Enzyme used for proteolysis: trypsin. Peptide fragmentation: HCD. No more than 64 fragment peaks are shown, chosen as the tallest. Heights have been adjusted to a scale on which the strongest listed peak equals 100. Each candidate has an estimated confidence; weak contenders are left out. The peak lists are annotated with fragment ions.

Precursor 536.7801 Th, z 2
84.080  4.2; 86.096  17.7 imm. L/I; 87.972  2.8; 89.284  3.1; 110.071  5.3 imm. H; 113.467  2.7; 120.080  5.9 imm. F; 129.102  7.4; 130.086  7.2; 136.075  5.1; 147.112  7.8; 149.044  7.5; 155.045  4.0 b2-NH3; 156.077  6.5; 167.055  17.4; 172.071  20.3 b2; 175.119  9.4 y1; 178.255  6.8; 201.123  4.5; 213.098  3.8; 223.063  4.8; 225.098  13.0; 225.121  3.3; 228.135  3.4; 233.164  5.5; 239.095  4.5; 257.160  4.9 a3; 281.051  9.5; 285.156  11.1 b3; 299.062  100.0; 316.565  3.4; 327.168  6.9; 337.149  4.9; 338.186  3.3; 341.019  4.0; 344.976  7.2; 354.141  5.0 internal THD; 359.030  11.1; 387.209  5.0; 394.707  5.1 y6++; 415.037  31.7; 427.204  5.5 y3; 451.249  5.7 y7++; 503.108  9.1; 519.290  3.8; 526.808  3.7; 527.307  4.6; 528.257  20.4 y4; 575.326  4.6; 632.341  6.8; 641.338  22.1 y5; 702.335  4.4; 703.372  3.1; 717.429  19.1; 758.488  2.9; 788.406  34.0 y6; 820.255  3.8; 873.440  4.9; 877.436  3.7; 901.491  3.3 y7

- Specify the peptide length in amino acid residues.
  The peptide has 9 residues.

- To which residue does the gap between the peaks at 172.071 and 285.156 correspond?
  The peaks are 113.085 apart, matching leucine or isoleucine (L/I) with residue mass 113.084.

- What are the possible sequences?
  GNIFLTHDR
Confidence: very strong, 99%
Lower-ranked matches: none found

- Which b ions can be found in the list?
  b2 and b3.

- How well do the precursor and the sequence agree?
  The calculated value is m/z 536.7803, and the resulting error is -0.5 ppm.